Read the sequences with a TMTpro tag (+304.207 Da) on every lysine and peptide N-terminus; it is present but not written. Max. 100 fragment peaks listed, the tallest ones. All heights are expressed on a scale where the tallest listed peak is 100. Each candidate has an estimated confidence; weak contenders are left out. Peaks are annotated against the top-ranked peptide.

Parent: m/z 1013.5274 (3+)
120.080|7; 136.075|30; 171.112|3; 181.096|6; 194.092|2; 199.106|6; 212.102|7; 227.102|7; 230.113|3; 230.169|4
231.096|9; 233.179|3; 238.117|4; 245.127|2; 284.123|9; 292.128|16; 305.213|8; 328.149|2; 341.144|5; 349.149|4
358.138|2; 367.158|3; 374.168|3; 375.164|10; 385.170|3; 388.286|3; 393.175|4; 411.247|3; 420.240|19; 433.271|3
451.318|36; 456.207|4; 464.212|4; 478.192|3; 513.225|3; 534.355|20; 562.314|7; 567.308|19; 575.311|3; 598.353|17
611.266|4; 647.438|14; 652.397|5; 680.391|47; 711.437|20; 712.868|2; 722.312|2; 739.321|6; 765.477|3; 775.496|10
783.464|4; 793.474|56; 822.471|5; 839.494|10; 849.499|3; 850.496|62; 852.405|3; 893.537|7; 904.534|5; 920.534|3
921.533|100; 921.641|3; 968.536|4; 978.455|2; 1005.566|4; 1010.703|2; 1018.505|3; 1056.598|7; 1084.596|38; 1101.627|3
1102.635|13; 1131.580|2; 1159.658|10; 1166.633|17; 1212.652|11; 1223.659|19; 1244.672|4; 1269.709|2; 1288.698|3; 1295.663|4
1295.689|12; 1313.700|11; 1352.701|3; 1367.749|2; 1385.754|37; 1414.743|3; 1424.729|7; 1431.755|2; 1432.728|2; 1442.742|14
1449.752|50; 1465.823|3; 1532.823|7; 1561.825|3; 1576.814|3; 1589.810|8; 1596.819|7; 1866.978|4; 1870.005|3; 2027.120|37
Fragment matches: immonium F = 120.080, immonium Y = 136.075, internal-LG = 171.112, internal-PT-H2O = 181.096, internal-PT = 199.106, internal-QT-H2O = 212.102, internal-PE = 227.102, internal-QT = 230.113, internal-TE = 231.096, internal-FP = 245.127, internal-PEG = 284.123, internal-YQ = 292.128, tag ion = 305.213, internal-PTE = 328.149, internal-EFP = 374.168, internal-YQT-H2O = 375.164, internal-EGPT = 385.170, internal-YQT = 393.175, b1 = 420.240, y1 = 451.318, internal-PTEQ = 456.207, internal-AYQT = 464.212, y2-CH4SO = 534.355, b2 = 567.308, y7-NH3++ = 575.311, y2 = 598.353, internal-PEGPTE = 611.266, y3-CH4SO = 647.438, a3 = 652.397, b3 = 680.391, y3 = 711.437, a4 = 765.477, y4-CH4SO = 775.496, b4 = 793.474, y4-NH3 = 822.471, y4 = 839.494, b5 = 850.496, a6 = 893.537, y5-CH4SO = 904.534, b6 = 921.533, y5 = 968.536, a7 = 1056.598, b7 = 1084.596, y7-CH4SO = 1102.635, y8-CH4SO = 1159.658, y7 = 1166.633, b8 = 1212.652, y8 = 1223.659, y9-CH4SO = 1288.698, b9-H2O = 1295.689, b9 = 1313.700, y9 = 1352.701, y10-CH4SO = 1385.754, a10 = 1414.743, b10-H2O = 1424.729, y10-NH3 = 1432.728, b10 = 1442.742, y10 = 1449.752, y11-CH4SO = 1532.823, a11 = 1561.825, b11 = 1589.810, y11 = 1596.819
Top candidate: DFLLGAYQTEFPEGPTEQLM(ox)K
Probability: 99%
Molecular formula: C126[13C]14H214N26[15N]4O42S | Calculated monoisotopic mass: 3037.5604 Da | Error: -0.0 ppm | Observed mass: 3037.560 Da

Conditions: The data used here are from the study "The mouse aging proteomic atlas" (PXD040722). Sampled organism(s): Mus musculus. Experimental condition: strain: C57BL/6J; genotype: wild type; mixed in run: ages 6, 15, 24 and 30 months. The peptides result from digestion with trypsin. Data were collected on Orbitrap Fusion Lumos.